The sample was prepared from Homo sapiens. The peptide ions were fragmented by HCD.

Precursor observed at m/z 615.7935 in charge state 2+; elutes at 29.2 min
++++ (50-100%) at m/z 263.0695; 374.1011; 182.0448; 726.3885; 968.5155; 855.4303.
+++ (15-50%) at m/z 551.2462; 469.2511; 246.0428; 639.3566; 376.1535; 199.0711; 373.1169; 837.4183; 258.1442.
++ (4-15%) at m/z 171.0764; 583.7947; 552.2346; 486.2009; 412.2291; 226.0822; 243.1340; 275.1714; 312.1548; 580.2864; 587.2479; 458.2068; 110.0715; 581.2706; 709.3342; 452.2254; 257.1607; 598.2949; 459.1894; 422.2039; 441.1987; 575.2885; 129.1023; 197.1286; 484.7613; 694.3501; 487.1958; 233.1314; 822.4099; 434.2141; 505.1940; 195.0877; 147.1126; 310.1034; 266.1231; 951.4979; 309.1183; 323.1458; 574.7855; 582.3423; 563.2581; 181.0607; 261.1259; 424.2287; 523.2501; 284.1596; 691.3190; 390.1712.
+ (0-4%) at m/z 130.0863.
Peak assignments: 147.11 y(1), 275.17 y(2), 412.23 y(3), 469.25 y(4), 639.36 y(6), 726.39 y(7), 855.43 y(8), 968.52 y(9), 484.76 y(9)^2, 263.07 b(2), 376.15 b(3), 505.19 b(4), 129.10 y(1)-H2O, 130.09 y(1)-NH3, 257.16 y(2)-H2O, 258.14 y(2)-NH3, 452.23 y(4)-NH3, 837.42 y(8)-H2O, 199.07 b(2)-CH4SO, 312.15 b(3)-CH4SO, 441.20 b(4)-CH4SO, 583.79 p-CH4SO^2, 195.09 internal GH, 233.13 internal M[Oxidation]L-CO, 243.13 internal LE, 261.13 internal M[Oxidation]L, 266.12 internal HQ, 323.15 internal GHQ, 390.17 internal M[Oxidation]LE, 110.07 immonium H
Matches: {"DM[Oxidation]LESGLGHQK": 0.99}
PTMs: oxidation on M2 | Chemical formula: C50H83N15O19S | Mass error: +1.1 ppm | Share of listed intensity explained: 54% | Bond coverage: 8 of 10 | Measured neutral mass: 1229.572 Da